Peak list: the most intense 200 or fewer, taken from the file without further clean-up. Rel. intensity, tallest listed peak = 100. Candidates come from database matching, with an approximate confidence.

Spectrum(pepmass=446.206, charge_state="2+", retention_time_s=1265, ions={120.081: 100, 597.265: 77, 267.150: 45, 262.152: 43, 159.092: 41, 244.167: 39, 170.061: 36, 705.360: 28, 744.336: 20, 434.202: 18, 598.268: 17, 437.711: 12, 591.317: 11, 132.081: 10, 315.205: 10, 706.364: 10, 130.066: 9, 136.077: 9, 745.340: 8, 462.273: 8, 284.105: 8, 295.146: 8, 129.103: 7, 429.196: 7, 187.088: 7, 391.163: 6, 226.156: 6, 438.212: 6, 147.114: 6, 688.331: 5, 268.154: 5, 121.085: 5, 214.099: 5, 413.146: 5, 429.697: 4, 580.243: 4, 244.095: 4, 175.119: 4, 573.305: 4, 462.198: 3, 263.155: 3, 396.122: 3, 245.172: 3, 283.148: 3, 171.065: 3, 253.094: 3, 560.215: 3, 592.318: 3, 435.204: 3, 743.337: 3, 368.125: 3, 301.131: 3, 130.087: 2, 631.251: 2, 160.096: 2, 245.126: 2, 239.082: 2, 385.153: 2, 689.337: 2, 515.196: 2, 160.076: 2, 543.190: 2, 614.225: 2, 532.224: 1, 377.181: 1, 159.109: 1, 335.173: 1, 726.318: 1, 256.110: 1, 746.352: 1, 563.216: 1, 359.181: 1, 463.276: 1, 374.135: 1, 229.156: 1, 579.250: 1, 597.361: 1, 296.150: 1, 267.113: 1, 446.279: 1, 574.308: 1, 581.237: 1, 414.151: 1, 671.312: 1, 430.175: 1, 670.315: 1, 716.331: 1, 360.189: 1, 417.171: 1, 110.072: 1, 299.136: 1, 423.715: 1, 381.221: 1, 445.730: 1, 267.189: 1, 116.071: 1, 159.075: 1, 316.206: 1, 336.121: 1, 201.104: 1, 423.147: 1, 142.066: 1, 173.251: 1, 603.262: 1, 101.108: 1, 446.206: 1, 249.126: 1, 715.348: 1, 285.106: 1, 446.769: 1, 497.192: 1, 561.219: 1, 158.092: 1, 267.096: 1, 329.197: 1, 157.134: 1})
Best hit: FFYGDSR
Match confidence: 99%
Modifications: none
Matched intensity: 49%
Bond coverage: 6 of 6
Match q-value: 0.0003
Peak assignments: 120.08 F immonium | 597.27 y5 | 267.15 a2 | 262.15 y2 | 744.34 y6 | 434.20 y4 | 598.27 y5 13C | 136.08 Y immonium | 745.34 y6 13C | 295.15 b2 | 268.15 a2 13C | 121.09 F immonium 13C | 580.24 y5-17 | 175.12 y1 | 263.16 y2 13C | 435.20 y4 13C | 245.13 y2-17 | 377.18 y3 | 726.32 y6-18 | 579.25 y5-18 | 296.15 b2 13C | 417.17 y4-17 | 299.14 y5^2 | 336.12 internal YGD | 446.21 precursor^2 | 158.09 y1-17
Likely interfering peptide: WNEFAPK, 2+, precursor 446.22. Ions: 147.11 y1 | 244.17 y2 | 301.13 b2 | 315.21 y3 | 430.18 b3 | 462.27 y4 | 591.32 y5 | 705.36 y6

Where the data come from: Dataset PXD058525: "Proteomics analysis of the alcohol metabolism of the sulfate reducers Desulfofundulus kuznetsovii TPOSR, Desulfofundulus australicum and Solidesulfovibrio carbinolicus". Sample conditions: material: cells; genotype: wild type; treatment: electron donor: methanol; dose: 20 mM; medium: sulfate basal medium with cobalt and vitamin B12; time: mid-exponential phase. Proteolytic enzyme: trypsin. Mass spectrometer Orbitrap Exploris 480, fragmentation HCD.